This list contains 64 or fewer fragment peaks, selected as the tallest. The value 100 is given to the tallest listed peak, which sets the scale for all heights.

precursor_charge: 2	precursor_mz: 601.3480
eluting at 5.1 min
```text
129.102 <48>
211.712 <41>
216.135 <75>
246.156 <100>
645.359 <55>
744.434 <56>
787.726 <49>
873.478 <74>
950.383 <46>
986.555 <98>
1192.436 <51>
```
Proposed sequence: SKIEVVKGDAR
Confidence: 99%
Mods: none; Chemical formula: C51H92N16O17; Matched intensity: 66%; From protein: Phosphocarrier protein HPr (CPZ25_016910, A0A4P9CBM9); Residues: 31-41; Residues the ladder does not order: S1-K2, V6-D9, A10-R11
Peak annotations: 246.156 y2+; 645.359 y6+; 744.434 y7+; 873.478 y8+; 986.555 y9+; 216.135 b2+

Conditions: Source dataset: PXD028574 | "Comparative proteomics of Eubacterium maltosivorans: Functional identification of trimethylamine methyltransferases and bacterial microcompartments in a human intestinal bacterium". The sample analysed here came from Eubacterium maltosivorans. Experimental condition: material: cells; medium: basal medium with 2.5 g/L peptone and 2.5 g/L yeast extract; treatment: betaine; dose: 20 mM; time: late exponential phase. The proteins underwent trypsin digestion. Instrument: Orbitrap Exploris 480, HCD.